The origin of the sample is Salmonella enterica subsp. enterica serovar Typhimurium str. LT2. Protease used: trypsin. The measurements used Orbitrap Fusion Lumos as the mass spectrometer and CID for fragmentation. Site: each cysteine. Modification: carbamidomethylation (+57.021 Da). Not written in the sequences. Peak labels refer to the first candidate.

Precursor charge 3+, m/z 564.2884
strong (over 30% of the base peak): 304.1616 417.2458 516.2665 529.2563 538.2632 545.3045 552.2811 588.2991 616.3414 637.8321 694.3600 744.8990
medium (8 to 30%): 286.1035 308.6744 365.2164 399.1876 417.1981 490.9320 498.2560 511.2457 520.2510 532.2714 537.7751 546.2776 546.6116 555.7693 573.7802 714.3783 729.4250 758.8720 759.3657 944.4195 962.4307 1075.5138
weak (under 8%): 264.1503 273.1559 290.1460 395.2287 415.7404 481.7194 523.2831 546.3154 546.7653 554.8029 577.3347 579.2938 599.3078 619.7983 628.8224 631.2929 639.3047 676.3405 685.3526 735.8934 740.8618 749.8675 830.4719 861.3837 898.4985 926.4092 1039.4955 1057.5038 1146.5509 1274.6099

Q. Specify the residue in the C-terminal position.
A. Arginine, written R.

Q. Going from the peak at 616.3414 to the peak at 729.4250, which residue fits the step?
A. Here the gap is 113.0836, a match for leucine or isoleucine (L/I) with its residue mass of 113.0841.

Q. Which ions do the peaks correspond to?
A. 304.1616: y2 | 417.2458: y3 | 545.3045: y4 | 273.1559: y4^2 | 616.3414: y5 | 308.6744: y5^2 | 729.4250: y6 | 365.2164: y6^2 | 830.4719: y7 | 415.7404: y7^2 | 537.7751: y9^2 | 588.2991: y10^2 | 637.8321: y11^2 | 744.8990: y13^2 | 417.1981: b4 | 516.2665: b5 | 861.3837: b8 | 962.4307: b9 | 1075.5138: b10 | 1146.5509: b11 | 1274.6099: b12 | 264.1503: y4-H2O^2 | 529.2563: y9-NH3^2 | 579.2938: y10-H2O^2 | 628.8224: y11-H2O^2 | 735.8934: y13-H2O^2 | 286.1035: b3-H2O | 399.1876: b4-H2O | 498.2560: b5-H2O | 599.3078: b6-H2O | 944.4195: b9-H2O | 1057.5038: b10-H2O

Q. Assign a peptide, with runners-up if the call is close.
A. {"DSTLVTDETLAQIER": "confident"}

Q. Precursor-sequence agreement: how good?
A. m/z calculated: 564.2880. Resulting error: +0.7 ppm.